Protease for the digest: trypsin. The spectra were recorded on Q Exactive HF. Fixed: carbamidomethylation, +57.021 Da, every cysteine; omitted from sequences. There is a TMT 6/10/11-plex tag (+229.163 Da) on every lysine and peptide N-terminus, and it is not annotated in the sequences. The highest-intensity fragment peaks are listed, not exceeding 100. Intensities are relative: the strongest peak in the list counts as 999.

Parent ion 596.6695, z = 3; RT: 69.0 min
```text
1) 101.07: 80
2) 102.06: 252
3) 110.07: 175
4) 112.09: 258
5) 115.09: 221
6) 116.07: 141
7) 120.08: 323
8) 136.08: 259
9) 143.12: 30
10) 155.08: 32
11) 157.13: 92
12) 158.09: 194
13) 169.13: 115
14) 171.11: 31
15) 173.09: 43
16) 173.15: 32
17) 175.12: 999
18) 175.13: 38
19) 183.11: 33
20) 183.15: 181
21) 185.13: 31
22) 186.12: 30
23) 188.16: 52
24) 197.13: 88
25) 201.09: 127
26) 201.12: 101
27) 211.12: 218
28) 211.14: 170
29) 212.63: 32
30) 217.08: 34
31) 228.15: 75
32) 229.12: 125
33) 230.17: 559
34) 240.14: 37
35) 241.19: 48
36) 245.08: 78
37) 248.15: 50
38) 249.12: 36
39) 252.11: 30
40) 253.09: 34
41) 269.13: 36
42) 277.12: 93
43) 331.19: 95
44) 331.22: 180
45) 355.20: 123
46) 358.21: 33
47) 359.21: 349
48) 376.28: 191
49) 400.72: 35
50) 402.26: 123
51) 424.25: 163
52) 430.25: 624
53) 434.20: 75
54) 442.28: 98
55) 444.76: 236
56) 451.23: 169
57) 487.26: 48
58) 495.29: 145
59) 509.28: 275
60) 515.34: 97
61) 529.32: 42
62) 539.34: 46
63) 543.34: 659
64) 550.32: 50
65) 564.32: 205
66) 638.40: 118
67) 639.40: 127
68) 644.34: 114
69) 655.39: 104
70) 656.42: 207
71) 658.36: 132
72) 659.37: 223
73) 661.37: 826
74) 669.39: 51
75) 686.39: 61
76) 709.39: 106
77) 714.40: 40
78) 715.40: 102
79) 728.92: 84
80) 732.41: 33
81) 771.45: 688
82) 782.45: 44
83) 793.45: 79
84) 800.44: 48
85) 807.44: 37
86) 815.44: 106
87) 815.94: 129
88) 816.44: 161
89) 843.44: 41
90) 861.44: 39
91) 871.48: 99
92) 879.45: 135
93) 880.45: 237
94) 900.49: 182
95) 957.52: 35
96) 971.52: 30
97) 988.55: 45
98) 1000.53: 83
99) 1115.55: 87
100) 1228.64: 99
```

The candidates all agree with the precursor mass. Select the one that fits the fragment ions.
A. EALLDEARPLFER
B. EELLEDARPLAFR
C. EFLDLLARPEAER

Final answer: A, EALLDEARPLFER.

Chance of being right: 99%
Marked peaks: 102.06 -> immonium E, 112.09 -> immonium R-NH3, 120.08 -> immonium F, 157.13 -> int(AL-CO), 158.09 -> y1-NH3+, 173.09 -> int(EA-CO), 175.12 -> y1+, 183.15 -> int(PL-CO), 185.13 -> int(AL), 201.09 -> int(EA), 201.12 -> int(LD-CO), 211.14 -> int(PL), 217.08 -> int(DE-CO), 228.15 -> int(AR), 229.12 -> int(LD), 230.17 -> tag ion, 245.08 -> int(DE), 249.12 -> int(FE-CO), 277.12 -> int(FE), 331.19 -> y5++, 331.22 -> a1+, 358.21 -> int(PLF), 359.21 -> b1+, 400.72 -> y6-NH3++, 402.26 -> a2+, 430.25 -> b2+, 434.20 -> y3-NH3+, 444.76 -> y7++, 451.23 -> y3+, 487.26 -> int(PLFE), 509.28 -> y8++, 515.34 -> a3+, 543.34 -> b3+, 564.32 -> y4+, 644.34 -> y5-NH3+, 656.42 -> b4+, 661.37 -> y5+, 669.39 -> b10++, 715.40 -> y12++, 771.45 -> b5+, 800.44 -> y6-NH3+, 807.44 -> b12++, 871.48 -> y7-NH3+, 900.49 -> b6+, 971.52 -> b7+, 1000.53 -> y8-NH3+, 1115.55 -> y9-NH3+, 1228.64 -> y10-NH3+